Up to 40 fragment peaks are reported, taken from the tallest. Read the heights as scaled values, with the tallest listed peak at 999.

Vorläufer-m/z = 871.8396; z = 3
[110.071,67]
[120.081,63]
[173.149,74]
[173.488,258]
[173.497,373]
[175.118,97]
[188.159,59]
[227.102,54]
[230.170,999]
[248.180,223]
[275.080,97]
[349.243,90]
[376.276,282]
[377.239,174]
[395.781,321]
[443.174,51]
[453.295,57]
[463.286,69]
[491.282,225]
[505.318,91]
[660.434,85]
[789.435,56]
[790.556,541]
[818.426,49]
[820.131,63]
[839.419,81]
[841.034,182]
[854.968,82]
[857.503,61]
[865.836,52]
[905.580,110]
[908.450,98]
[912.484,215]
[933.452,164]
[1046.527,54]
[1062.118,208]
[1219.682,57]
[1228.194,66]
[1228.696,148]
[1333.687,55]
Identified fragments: y1+ +K(tmt) = 376.276 | y3+ +GK(tmt) = 790.556 | y3++ = 395.781 | y4+ +D = 905.580 | y4++ = 453.295 | y6++ +GK(tmt) = 660.434 | y9++ +FLT = 841.034 | y13++ = 1062.118 | b1+ +(tmt)-F = 377.239 | b2+ +N = 491.282 | b5+ +PET = 818.426 | b6+ +D = 933.452 | b11++ = 854.968 | b12++ +D = 912.484 | a1+ = 349.243 | a2+ = 463.286 | precursor-H2O+++ = 865.836 | int(PE) = 227.102 | int(PETD) = 443.174 | F immonium = 120.081 | intact tag = 230.170
Candidate sequences:
1. (tmt)-FNPETDFLTGK(tmt)DGK(tmt)K(tmt), probability 99%
Modified residues: a TMT 6/10/11-plex tag on the N-terminus, a TMT 6/10/11-plex tag on K11, a TMT 6/10/11-plex tag on K14 and a TMT 6/10/11-plex tag on K15; Molecular formula: C108[13C]16H197N23[15N]4O33; Monoisotopic mass: 2612.4985 Da; Backbone bonds with an ion: 8 of 14; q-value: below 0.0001; Precursor neutral mass: 2612.497 Da

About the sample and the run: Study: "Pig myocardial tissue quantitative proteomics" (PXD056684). The origin of the sample is Sus scrofa domesticus. The study asks how low cumulative doses of doxorubicin affect the myocardium of pigs with pre-existing left ventricular pressure overload from aortic banding. Sixteen pigs were split into control, doxorubicin, banding and banding plus doxorubicin groups, and the heart tissue was analysed by TMT10plex quantitative proteomics, with groups mixed within each multiplex run. Sample details: strain: Large White; material: myocardial tissue. Proteins were subjected to digestion with trypsin. The instrument in this experiment was Orbitrap Fusion; ions were fragmented by HCD.